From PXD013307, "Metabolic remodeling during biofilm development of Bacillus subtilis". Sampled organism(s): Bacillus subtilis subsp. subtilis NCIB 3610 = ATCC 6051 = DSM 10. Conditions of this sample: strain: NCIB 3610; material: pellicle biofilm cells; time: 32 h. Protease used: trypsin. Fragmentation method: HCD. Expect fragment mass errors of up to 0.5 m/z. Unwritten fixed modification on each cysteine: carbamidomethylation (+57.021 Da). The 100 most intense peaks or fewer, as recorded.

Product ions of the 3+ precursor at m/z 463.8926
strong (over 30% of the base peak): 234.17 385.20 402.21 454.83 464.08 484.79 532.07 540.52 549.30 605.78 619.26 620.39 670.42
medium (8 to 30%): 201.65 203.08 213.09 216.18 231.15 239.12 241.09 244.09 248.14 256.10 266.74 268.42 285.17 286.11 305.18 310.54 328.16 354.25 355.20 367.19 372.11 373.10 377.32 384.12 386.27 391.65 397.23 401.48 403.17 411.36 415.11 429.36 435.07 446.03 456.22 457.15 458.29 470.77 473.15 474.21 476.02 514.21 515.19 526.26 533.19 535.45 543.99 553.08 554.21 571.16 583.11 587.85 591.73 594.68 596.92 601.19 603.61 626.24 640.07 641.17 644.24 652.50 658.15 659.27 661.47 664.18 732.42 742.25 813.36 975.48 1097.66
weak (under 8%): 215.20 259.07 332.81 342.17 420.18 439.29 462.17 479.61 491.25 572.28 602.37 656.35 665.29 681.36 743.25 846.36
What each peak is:
248.14  y(2)
385.20  y(3)
532.07  y(4)
619.26  y(5)
732.42  y(6)
846.36  y(7)
975.48  y(8)
415.11  b(4)
658.15  b(6)
514.21  y(4)-H2O
515.19  y(4)-NH3
601.19  y(5)-H2O
533.19  y(4) iso1
602.37  y(5)-H2O iso1
620.39  y(5) iso1
659.27  b(6) iso1
Top hit: SPTEENISFHTK
Assignment confidence: confident
Elemental formula: C60H92N16O22
Explained intensity: 21%
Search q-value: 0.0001
Protein: Sporulation-delaying protein SdpA (sdpA, O34889)
Residues: 42-53
Stretches of unproven order: S1-E4, T11-K12